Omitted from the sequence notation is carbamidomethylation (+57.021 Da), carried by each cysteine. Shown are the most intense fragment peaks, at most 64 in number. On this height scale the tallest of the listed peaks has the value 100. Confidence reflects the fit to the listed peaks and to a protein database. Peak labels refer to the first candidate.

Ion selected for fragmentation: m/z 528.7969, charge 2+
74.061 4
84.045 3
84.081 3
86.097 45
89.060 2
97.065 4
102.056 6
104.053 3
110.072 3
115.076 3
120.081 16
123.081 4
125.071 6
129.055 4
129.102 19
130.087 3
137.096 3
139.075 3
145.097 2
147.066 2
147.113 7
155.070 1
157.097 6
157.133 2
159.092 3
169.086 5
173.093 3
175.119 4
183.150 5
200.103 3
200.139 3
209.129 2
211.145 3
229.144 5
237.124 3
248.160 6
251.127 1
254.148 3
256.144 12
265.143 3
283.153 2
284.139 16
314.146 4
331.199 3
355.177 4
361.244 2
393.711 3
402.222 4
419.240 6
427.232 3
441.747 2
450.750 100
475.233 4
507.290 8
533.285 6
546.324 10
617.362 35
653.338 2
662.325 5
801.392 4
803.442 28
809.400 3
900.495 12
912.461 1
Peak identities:
  147.11 y1
  248.16 y2
  361.24 y3
  546.32 y5
  617.36 y6
  803.44 y7
  402.22 y7(2+)
  900.50 y8
  450.75 y8(2+)
  157.10 b1
  254.15 b2
  130.09 y1-17
  393.71 y7-17(2+)
  441.75 y8-18(2+)
  129.10 a1
  256.14 int PW-28
  284.14 int PW
  355.18 int PWA
  653.34 int PWAGQL
  74.06 imm T
  84.05 imm Q-17
  84.08 imm K-17
  86.10 imm L/I
  159.09 imm W
Suggested sequence: [Carbamyl]-LPWAGQLTK, near certain, 99%
Elemental formula: C49H77N13O13
Explained intensity: 69%
Bond coverage: 7 of 8
Protein: Pre-B-cell leukemia transcription factor-interacting protein 1 (PBXIP1, Q96AQ6)
Position in protein: 626-634
Observed mass: 1055.579 Da
Order not fixed by the main ion series: G5-Q6

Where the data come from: The biological source of the sample is Homo sapiens. Recorded for this sample: strain: U2OS; treatment: untreated; time: 0 h; extract: His10-SUMO-2 conjugate purification (denaturing). The peptides result from digestion with trypsin. For these spectra the fragmentation method was HCD.